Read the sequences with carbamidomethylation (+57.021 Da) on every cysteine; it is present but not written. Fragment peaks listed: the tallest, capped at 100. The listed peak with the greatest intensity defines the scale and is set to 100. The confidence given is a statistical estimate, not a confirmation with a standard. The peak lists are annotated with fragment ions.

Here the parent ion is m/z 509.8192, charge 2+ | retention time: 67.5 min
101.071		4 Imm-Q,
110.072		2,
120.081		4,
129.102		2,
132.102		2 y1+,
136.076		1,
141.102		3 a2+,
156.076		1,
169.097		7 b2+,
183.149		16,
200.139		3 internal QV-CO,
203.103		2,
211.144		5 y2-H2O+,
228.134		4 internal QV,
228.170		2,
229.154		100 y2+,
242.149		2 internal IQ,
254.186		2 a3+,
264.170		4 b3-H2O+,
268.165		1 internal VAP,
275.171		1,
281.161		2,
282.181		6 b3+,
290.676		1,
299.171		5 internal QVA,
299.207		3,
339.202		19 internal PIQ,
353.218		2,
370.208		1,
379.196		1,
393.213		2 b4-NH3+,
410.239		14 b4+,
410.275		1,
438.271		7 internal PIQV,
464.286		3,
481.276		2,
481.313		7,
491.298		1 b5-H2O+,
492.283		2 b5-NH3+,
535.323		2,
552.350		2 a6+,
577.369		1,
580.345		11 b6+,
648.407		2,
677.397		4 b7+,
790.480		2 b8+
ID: APIQVAPIPL
Conf.: almost certain
Molecular formula: C49H83N11O12
Monoisotopic mass: 1017.6223 Da
Precursor error: +1.5 ppm
Bonds covered: 7 of 9
Species: Synechococcus elongatus
Precursor neutral mass: 1017.624 Da
Specificity: one end was not made by the enzyme
Stretches of unproven order: A1-P2, V5-A6

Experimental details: Source organism: Synechococcus elongatus PCC 7942 = FACHB-805. Isolated thylakoid membranes digested in-solution with trypsin (Rapigest, ammonium bicarbonate), C18 StageTip desalting; nanoLC-MS/MS on a Q Exactive in data-dependent top-10 mode; label-free quantification in Progenesis QI. Sample details: strain: PCC 7942; material: isolated thylakoid membranes; genotype: wild type; medium: BG11; treatment: growth light (40 µmol photons m-2 s-1); time: 14 days. Enzyme used for proteolysis: trypsin. The peptides were measured on Q Exactive.